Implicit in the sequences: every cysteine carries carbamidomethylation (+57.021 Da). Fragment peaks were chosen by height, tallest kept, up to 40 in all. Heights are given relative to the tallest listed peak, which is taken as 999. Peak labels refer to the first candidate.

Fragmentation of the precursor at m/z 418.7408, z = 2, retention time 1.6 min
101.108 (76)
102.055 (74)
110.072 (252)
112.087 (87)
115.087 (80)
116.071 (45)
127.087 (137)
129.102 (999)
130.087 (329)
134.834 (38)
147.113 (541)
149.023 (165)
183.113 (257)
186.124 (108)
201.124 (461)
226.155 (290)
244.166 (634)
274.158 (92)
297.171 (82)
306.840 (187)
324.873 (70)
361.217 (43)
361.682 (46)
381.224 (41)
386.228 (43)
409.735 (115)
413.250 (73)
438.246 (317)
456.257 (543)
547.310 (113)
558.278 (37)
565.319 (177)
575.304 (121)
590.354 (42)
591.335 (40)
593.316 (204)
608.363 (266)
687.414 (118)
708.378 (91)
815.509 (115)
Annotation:
* 147.11 = y_1
* 244.17 = y_2
* 381.22 = y_3
* 608.36 = y_5
* 456.26 = b_4
* 593.32 = b_5
* 129.10 = y_1-H2O
* 130.09 = y_1-NH3
* 226.16 = y_2-H2O
* 591.34 = y_5-NH3
* 438.25 = b_4-H2O
* 575.30 = b_5-H2O
* 102.06 = a_1
* 201.12 = a_2
* 565.32 = a_5
* 409.74 = prec-H2O++
* 101.11 = Imm-K
* 110.07 = Imm-H
* 112.09 = Imm-R-NH3
Peptide call: EVARHPK 0.98
Chemical formula: C36H61N13O10
Theoretical neutral mass: 835.4664 Da
Intensity explained: 74%
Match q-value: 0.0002
Protein match: Bifunctional glutamate/proline--tRNA ligase (Eprs1, Q8CGC7)
Organism: Mus musculus
Order not fixed by the main ion series: E1-V2, A3-R4

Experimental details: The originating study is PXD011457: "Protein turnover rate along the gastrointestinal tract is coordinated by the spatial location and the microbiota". The material is from Mus musculus. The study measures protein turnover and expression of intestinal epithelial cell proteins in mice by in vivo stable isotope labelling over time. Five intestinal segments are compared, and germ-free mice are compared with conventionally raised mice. Digestion enzyme: trypsin. The data were collected using HCD fragmentation.